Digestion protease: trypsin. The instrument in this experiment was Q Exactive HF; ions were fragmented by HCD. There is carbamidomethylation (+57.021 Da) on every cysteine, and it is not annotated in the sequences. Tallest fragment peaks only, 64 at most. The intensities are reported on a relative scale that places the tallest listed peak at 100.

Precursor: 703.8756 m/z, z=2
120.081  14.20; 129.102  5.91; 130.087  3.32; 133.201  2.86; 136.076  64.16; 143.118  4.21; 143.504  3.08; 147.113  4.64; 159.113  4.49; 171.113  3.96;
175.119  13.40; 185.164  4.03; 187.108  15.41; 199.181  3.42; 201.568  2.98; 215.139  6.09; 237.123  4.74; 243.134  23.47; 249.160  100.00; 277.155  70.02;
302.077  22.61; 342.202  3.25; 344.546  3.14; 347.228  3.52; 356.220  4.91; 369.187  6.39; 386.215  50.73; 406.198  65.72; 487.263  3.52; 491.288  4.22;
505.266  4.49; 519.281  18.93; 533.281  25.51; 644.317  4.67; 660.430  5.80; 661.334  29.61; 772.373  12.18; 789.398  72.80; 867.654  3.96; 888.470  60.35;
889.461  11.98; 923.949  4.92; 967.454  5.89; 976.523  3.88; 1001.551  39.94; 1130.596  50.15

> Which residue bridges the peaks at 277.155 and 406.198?
Spacing 129.043 -> glutamate (E), residue mass 129.043.

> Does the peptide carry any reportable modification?
No reportable modification.

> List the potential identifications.
YLELVQQFPNR, near certain, 99%

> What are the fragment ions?
249.16 a2 | 789.40 y6 | 277.16 b2 | 406.20 b3 | 136.08 Imm-Y | 888.47 y7 | 386.22 y3 | 1130.60 y9 | 1001.55 y8 | 533.28 y4 | 243.13 int. LE | 519.28 b4 | 120.08 Imm-F | 175.12 y1 | 772.37 y6-NH3 | 369.19 y3-NH3 | 215.14 int. LE-CO | 356.22 int. LEL | 644.32 y5-NH3 | 491.29 a4 | 342.20 int. ELV

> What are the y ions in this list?
y1, y3, y4, y6, y7, y8 and y9.

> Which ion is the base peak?
You are looking at a2 at m/z 249.160, which corresponds to the first 2 residues (YL), charge 1+, minus CO.

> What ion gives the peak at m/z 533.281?
The peak at m/z 533.281 is the ion y4, which here means the last 4 residues (FPNR), charge 1+.

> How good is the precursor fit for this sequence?
We calculate m/z 703.8750, so the error is +0.9 ppm.